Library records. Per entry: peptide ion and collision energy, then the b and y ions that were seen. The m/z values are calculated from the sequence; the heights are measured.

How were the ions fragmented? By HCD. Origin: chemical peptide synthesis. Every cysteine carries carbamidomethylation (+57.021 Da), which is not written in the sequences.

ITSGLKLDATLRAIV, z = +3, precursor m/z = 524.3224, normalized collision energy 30
118.0863	0.045 y1+
215.1390	0.235 b2+
231.1703	0.009 y2+
359.1925	0.026 b4+
458.3085	0.035 y4+
472.2766	0.010 b5+
550.3453	0.124 y10++
571.3926	0.073 y5+
600.3715	0.024 b6+
606.8873	0.049 y11++
635.3981	0.085 y12++
670.8984	0.178 b13++
672.4403	0.092 y6+
678.9141	1.000 y13++
727.4405	0.049 b14++
729.4379	0.843 y14++
743.4774	0.094 y7+
858.5043	0.180 y8+
899.5197	0.013 b9+
971.5884	0.180 y9+
1099.6833	0.036 y10+

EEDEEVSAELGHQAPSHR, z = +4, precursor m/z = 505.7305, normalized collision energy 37
175.1190	0.396 y1+
248.6350	0.059 y4++
259.0925	0.323 b2+
297.1511	0.022 y8+++
312.1779	0.044 y2+
374.1194	0.458 b3+
416.7123	0.458 y7++
445.2230	0.456 y8++
496.2627	0.985 y4+
501.7650	0.466 y9++
503.1620	0.134 b4+
566.2863	0.407 y10++
567.2997	1.000 y5+
601.8049	0.469 y11++
632.2046	0.165 b5+
645.3209	0.684 y12++
694.8551	0.062 y13++
695.3583	0.882 y6+
759.3764	0.038 y14++
832.4172	0.190 y7+
889.4387	0.367 y8+
1002.5228	0.097 y9+
1131.5654	0.037 y10+

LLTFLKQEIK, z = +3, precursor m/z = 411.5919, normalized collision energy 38
147.1128	1.000 y1+
227.1754	0.264 b2+
260.1969	0.561 y2+
379.7422	0.195 y6++
389.2395	0.152 y3+
453.2764	0.192 y7++
517.2980	0.501 y4+
645.3930	0.733 y5+
758.4771	0.598 y6+
905.5455	0.234 y7+

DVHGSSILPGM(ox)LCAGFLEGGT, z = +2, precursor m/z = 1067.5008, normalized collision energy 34
120.0655	0.041 y1+
177.0870	0.047 y2+
234.1084	0.013 y3+
352.1616	0.295 b3+
363.1510	0.089 y4+
409.1830	0.164 b4+
476.2351	0.100 y5+
496.2150	0.245 b5+
555.7661	0.072 b11++
583.2471	0.389 b6+
612.3081	0.047 b12++
680.3250	0.039 y7+
692.3234	0.036 b13++
696.3311	0.484 b7+
727.8420	0.030 b14++
751.3621	0.022 y8+
756.3527	0.058 b15++
809.4152	1.000 b8+
829.8869	0.029 b16++
886.4290	0.009 b17++
906.4680	0.015 b9+
911.3928	0.024 y9+
1024.4768	0.008 y10+
1110.5248	0.077 b11+
1223.6089	0.049 b12+
1325.5864	0.059 y13+
1383.6395	0.011 b13+
1454.6766	0.007 b14+
1511.6981	0.009 b15+

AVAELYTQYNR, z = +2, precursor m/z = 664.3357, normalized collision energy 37
171.1128	0.869 b2+
175.1190	0.268 y1+
242.1499	0.372 b3+
289.1619	0.108 y2+
371.1925	0.160 b4+
452.2252	0.200 y3+
484.2766	0.013 b5+
580.2838	0.219 y4+
681.3315	0.702 y5+
844.3948	1.000 y6+
957.4789	0.597 y7+
1086.5215	0.282 y8+
1157.5586	0.507 y9+